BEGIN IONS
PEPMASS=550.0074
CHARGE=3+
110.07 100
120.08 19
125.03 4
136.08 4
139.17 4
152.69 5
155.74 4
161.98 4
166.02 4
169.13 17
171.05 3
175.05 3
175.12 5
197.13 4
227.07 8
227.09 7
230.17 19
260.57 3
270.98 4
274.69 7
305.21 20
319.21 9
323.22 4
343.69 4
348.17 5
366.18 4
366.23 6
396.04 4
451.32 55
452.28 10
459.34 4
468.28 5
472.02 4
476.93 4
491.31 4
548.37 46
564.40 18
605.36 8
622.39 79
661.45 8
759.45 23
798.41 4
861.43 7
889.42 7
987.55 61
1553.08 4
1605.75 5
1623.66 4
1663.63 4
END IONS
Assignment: (+304.21)-FVAHLDLPK(+304.21) (confident)
Formula: C66[13C]14H128N14[15N]4O18 | Calculated mass: 1647.0005 Da | Error: -0.1 ppm | Explained intensity: 67% | Cleavages seen: 6 of 8 | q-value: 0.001 | Measured neutral mass: 1647.000 Da
Peak identities:
imm. H	110.07
b3	622.39
b6	987.55
y1	451.32
y2	548.37
b4	759.45
whole tag	305.21
imm. F	120.08
b1	452.28
y3	661.45
y2(2+)	274.69
int HLD	366.18

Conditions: The protein sample was treated with trypsin for digestion. Mass spectrometer: Orbitrap Exploris 480. Fragment peaks have been charge-reduced to 1+ wherever their charge could be determined.